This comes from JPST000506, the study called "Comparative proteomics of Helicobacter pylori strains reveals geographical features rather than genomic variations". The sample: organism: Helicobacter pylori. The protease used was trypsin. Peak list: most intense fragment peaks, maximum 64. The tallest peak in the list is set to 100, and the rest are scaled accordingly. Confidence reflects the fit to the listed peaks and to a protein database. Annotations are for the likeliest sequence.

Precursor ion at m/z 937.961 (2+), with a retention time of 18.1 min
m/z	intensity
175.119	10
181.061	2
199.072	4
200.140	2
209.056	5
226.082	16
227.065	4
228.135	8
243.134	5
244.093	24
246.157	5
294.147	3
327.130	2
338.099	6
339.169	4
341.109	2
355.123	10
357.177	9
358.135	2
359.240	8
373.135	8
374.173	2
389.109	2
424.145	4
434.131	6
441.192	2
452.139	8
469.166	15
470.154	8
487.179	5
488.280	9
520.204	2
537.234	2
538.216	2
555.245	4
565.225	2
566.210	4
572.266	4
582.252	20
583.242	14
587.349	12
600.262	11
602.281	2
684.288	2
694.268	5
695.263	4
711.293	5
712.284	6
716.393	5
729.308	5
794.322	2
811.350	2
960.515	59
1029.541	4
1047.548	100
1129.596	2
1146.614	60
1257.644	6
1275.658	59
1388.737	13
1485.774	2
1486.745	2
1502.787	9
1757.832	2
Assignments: 175.119 [y1]; 200.140 [int(NL-28)]; 226.082 [b2-18]; 227.065 [b2-17]; 228.135 [int(NL)]; 243.134 [int(LE)]; 244.093 [b2]; 246.157 [y2]; 339.169 [int(ENL-18)]; 355.123 [b3-18]; 357.177 [int(ENL)]; 358.135 [int(NEN)]; 359.240 [y3]; 373.135 [b3]; 374.173 [int(PFE)]; 469.166 [b4-18]; 470.154 [b4-17]; 487.179 [b4]; 488.280 [y4]; 572.266 [a5]; 582.252 [b5-18]; 587.349 [y5]; 600.262 [b5]; 602.281 [int(PFEVE)]; 711.293 [b6-18]; 712.284 [b6-17]; 716.393 [y6]; 729.308 [b6]; 811.350 [b7-17]; 960.515 [y8]; 1029.541 [y9-18]; 1047.548 [y9]; 1129.596 [y10-17]; 1146.614 [y10]; 1257.644 [y11-18]; 1275.658 [y11]; 1388.737 [y12]; 1502.787 [y13]
Assignment: ENENLEVSPFEVELAR
Chance of being right: 0.99
PTMs: none
Cleavages seen: 13 of 15
Taxon: Helicobacter pylori
Observed mass: 1873.907 Da
Order taken from the database: E1-N2, P9-F10